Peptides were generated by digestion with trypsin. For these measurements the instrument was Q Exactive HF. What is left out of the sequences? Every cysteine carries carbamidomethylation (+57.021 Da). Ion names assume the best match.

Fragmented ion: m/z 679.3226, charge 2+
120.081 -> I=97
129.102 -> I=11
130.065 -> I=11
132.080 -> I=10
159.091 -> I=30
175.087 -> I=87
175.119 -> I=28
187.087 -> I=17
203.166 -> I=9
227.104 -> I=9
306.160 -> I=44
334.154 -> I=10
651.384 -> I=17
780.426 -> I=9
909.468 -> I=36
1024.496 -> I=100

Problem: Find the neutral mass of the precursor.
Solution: Applying (m/z − 1.00728) × 2 yields 1356.631 Da.

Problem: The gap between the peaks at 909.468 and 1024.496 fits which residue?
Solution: They sit 115.028 apart, and that matches aspartate (D) (residue mass 115.027).

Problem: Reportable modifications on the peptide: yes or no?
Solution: No, none to report.

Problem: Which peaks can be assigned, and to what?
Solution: 120.08: imm. F, 159.09: imm. W, 175.12: y1, 306.16: a2, 334.15: b2, 651.38: y5, 780.43: y6, 909.47: y7, 1024.50: y8

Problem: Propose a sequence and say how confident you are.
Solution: FWDEETYVIR
Posterior probability: 99%

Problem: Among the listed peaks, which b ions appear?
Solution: b2.

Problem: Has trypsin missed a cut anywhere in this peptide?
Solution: Missed sites: 0.